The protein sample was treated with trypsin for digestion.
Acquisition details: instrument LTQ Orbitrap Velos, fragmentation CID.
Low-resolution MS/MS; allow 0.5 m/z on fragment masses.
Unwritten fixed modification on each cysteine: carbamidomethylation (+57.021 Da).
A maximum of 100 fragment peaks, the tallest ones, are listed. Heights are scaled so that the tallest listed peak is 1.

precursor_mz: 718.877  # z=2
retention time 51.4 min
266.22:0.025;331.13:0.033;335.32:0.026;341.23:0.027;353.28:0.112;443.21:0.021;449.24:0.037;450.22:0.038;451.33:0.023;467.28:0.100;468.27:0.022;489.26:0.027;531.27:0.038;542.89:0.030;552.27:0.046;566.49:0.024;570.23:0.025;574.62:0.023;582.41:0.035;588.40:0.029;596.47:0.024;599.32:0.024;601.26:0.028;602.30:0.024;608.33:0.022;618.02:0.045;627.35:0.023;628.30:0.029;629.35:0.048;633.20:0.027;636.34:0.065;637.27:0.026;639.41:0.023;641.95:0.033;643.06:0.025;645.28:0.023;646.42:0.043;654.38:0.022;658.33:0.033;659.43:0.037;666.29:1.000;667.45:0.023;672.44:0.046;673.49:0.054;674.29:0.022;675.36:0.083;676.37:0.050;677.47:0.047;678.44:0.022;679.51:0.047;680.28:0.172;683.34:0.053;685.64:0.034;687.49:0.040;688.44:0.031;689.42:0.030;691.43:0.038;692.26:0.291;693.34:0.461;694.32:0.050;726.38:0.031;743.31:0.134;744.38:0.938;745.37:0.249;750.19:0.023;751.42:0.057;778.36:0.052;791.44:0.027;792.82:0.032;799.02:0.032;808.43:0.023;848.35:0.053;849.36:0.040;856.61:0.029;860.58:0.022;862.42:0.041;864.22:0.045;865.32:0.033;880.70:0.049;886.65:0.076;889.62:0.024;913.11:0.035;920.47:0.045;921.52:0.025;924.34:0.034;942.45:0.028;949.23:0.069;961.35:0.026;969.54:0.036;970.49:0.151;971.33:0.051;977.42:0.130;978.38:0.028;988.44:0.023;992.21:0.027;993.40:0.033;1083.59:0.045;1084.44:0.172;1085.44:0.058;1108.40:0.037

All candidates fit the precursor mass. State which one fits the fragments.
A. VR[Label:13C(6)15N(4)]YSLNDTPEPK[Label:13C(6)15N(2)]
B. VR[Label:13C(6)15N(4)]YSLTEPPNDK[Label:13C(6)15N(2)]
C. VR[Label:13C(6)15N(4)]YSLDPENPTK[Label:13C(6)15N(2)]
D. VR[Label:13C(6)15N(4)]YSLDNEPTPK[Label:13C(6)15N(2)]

VR[Label:13C(6)15N(4)]YSLDPENPTK[Label:13C(6)15N(2)], candidate C. Matched b and y fragment ions: 7 for A, 5 for B, 13 for C and 11 for D.

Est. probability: 99%
Interpreted peaks:
y3: 353.28
y4: 467.28
y6: 693.34
y7: 808.43
b2: 266.22
b5: 629.35
b6: 744.38
b8: 970.49
b9: 1084.44
y4-H2O: 449.24
y4-NH3: 450.22
y6-H2O: 675.36
b6-H2O: 726.38
y4 isotope: 468.27
y6 isotope: 694.32
b6 isotope: 745.37
b8 isotope: 971.33
b9 isotope: 1085.44